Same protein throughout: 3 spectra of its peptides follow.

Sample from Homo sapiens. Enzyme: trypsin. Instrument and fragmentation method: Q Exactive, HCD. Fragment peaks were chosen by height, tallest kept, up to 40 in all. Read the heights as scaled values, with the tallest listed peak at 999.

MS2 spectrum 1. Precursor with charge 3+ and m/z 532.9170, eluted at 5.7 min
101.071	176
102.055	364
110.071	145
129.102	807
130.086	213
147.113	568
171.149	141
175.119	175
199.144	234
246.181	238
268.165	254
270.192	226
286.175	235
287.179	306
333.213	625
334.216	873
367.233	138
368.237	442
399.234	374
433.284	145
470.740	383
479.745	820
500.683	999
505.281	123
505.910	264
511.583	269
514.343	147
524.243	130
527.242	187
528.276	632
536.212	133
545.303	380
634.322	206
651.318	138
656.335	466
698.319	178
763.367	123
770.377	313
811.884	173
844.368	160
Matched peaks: y1 (147.113); y5 (698.319); b2 (270.192); b3 (399.234); b4 (528.276); b5 (656.335); b6 (770.377); y1-H2O (129.102); y1-NH3 (130.086); y4-CH4SO (505.281); y5-CH4SO (634.322); y6-CH4SO (763.367); prec-CH4SO^3 (511.583); prec-NH3^3 (527.242); imm. Q (101.071); imm. E (102.055)
Ranking:
1. RLEEQNEEM[Oxidation]M[Oxidation]KK	99%

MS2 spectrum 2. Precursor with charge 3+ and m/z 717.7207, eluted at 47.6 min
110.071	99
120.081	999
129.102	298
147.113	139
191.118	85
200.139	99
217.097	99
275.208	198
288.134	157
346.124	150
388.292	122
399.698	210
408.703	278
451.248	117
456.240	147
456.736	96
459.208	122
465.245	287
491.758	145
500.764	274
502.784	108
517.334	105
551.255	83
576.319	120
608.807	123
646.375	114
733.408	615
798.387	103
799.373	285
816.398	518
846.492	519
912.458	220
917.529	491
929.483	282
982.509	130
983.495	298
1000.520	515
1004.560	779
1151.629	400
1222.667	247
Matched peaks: y1 (147.113); y2 (275.208); y3 (388.292); y4 (517.334); y5 (646.375); y6 (733.408); y7 (846.492); y8 (917.529); y9 (1004.560); y9^2 (502.784); y10 (1151.629); y10^2 (576.319); y11 (1222.667); b5 (551.255); b8 (816.398); b8^2 (408.703); b9 (929.483); b9^2 (465.245); b10 (1000.520); b10^2 (500.764); y1-H2O (129.102); b8-H2O (798.387); b8-NH3 (799.373); b8-H2O^2 (399.698); b9-NH3 (912.458); b9-H2O^2 (456.240); b9-NH3^2 (456.736); b10-H2O (982.509); b10-NH3 (983.495); b10-H2O^2 (491.758); b12-H2O^2 (608.807); a2 (200.139); internal SEE (346.124); internal LSEE (459.208); imm. H (110.071); imm. F (120.081)
Ranking:
1. QVEHGPPALAFSALSEEIKK	99%

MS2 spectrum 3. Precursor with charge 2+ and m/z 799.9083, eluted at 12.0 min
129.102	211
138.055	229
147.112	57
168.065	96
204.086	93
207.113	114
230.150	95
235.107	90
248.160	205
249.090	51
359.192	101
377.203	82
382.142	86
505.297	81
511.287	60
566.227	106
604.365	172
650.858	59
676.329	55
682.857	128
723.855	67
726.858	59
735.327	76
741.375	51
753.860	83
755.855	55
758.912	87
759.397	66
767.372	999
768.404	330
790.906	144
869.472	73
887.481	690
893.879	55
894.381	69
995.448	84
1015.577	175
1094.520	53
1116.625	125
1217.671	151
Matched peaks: y1 (147.112); y2 (248.160); y3 (377.203); y4 (505.297); y5 (604.365); y8 (887.481); y9 (1015.577); y10 (1116.625); y11 (1217.671); y12^2 (682.857); b2 (235.107); b3 (382.142); b9 (995.448); b10 (1094.520); b12^2 (676.329); b13^2 (726.858); y1-H2O (129.102); y2-H2O (230.150); y3-H2O (359.192); y8-H2O (869.472); y12-CH4SO^2 (650.858); b5-H2O (566.227); a2 (207.113); prec-H2O^2 (790.906); internal M[Oxidation]T (249.090); internal PADVK (511.287)
Ranking:
1. SFM[Oxidation]TTKPADVKETK	99%

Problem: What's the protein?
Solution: Cardiomyopathy-associated protein 5 (CMYA5, Q8N3K9).